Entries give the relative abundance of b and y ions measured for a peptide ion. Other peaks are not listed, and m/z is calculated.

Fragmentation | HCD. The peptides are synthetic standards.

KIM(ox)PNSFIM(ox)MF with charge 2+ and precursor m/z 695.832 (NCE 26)
	166.086 = 59.5 [y1]
	242.186 = 8.0 [b2]
	297.127 = 50.6 [y2]
	389.222 = 60.9 [b3]
	417.713 = 9.6 [b7++]
	444.162 = 78.9 [y3]
	474.255 = 35.5 [b8++]
	547.772 = 87.3 [b9++]
	600.317 = 9.1 [b5]
	613.293 = 73.8 [b10++]
	687.349 = 31.2 [b6]
	834.418 = 34.3 [b7]
	947.502 = 100.0 [b8]
	1002.442 = 34.4 [y8]
	1094.537 = 51.0 [b9]
	1225.578 = 12.5 [b10]

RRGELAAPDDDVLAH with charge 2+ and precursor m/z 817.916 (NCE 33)
	156.077 = 86.5 [y1]
	227.114 = 45.0 [y2]
	313.210 = 5.8 [b2]
	340.198 = 13.8 [y3]
	370.231 = 1.9 [b3]
	377.720 = 1.0 [b7++]
	426.246 = 0.6 [b8++]
	439.266 = 19.7 [y4]
	483.759 = 21.1 [b9++]
	499.274 = 3.9 [b4]
	541.273 = 26.2 [b10++]
	554.293 = 21.1 [y5]
	598.786 = 100.0 [b11++]
	612.358 = 2.1 [b5]
	648.321 = 24.5 [b12++]
	669.320 = 15.6 [y6]
	683.395 = 3.5 [b6]
	704.863 = 37.3 [b13++]
	739.865 = 1.6 [y14++]
	740.381 = 45.3 [b14++]
	754.432 = 7.7 [b7]
	851.485 = 0.9 [b8]
	881.400 = 6.2 [y8]
	952.437 = 2.0 [y9]
	966.512 = 18.6 [b9]
	1023.474 = 1.2 [y10]
	1081.538 = 14.8 [b10]
	1136.558 = 1.7 [y11]
	1196.565 = 9.1 [b11]
	1295.634 = 3.2 [b12]
	1322.622 = 1.4 [y13]
	1408.718 = 3.3 [b13]
	1479.755 = 6.1 [b14]

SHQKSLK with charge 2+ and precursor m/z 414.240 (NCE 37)
	147.113 = 62.7 [y1]
	225.098 = 100.0 [b2]
	260.197 = 11.6 [y2]
	284.646 = 2.2 [b5++]
	347.229 = 20.6 [y3]
	353.157 = 23.5 [b3]
	370.724 = 14.2 [y6++]
	475.324 = 8.7 [y4]
	481.252 = 4.7 [b4]
	568.284 = 2.3 [b5]
	603.382 = 10.6 [y5]

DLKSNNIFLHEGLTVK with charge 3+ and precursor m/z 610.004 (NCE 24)
	147.113 = 17.2 [y1]
	229.118 = 7.2 [b2]
	246.181 = 2.5 [y2]
	336.669 = 2.6 [b6++]
	357.213 = 3.3 [b3]
	392.222 = 20.5 [y7++]
	393.211 = 7.0 [b7++]
	448.764 = 7.7 [y8++]
	466.745 = 6.8 [b8++]
	517.334 = 9.8 [y5]
	522.298 = 12.1 [y9++]
	523.287 = 2.4 [b9++]
	591.817 = 11.8 [b10++]
	646.377 = 17.3 [y6]
	656.338 = 7.7 [b11++]
	672.331 = 26.2 [b6]
	692.883 = 8.3 [y12++]
	736.399 = 100.0 [y13++]
	741.391 = 3.2 [b13++]
	783.436 = 43.5 [y7]
	785.415 = 15.0 [b7]
	791.915 = 18.0 [b14++]
	800.446 = 40.9 [y14++]
	841.449 = 7.6 [b15++]
	896.520 = 17.5 [y8]
	932.484 = 11.3 [b8]
	1043.588 = 17.9 [y9]
	1045.568 = 7.8 [b9]